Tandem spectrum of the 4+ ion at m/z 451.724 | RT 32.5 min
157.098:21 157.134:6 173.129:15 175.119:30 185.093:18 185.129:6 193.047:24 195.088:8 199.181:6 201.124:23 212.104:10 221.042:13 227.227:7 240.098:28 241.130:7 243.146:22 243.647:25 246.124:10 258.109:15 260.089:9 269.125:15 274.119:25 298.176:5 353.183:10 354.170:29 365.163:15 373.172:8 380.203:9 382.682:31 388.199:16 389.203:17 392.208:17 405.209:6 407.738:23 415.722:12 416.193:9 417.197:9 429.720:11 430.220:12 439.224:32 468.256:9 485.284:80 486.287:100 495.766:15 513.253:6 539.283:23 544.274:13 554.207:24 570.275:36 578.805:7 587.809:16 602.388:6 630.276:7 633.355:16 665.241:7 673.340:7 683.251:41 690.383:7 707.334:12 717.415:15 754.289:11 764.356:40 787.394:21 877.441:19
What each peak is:
175.12 → y1+
240.10 → b2-H2O+
258.11 → b2+
260.09 → SGD internal
298.18 → PSI internal
353.18 → b3-H2O+
354.17 → y6++
373.17 → LSGD internal
382.68 → y7++
392.21 → y11+++
430.22 → y8-H2O++
439.22 → y8++
495.77 → y9++
513.25 → y4+
539.28 → y10++
570.28 → y5+
578.81 → y11-H2O++
587.81 → y11++
630.28 → b6+
707.33 → y6+
764.36 → y7+
877.44 → y8+
Best match: EQLSGDPSIIGHGNSHR
Match confidence: 99%
Elemental formula: C74H118N26O27
Calculated mass: 1802.8660 Da
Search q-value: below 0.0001
Source protein: Carboxypeptidase D, b (cpdb, E7FFQ7)
Protein positions: 548-564
Organism: Danio rerio
Observed mass: 1802.867 Da

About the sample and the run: The biological material was derived from Danio rerio. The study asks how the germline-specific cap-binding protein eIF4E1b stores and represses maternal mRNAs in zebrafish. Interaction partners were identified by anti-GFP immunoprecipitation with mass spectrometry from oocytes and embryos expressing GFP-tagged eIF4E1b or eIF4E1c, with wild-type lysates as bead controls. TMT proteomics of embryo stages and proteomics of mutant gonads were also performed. Cleavage enzyme: trypsin. Fragmented using HCD.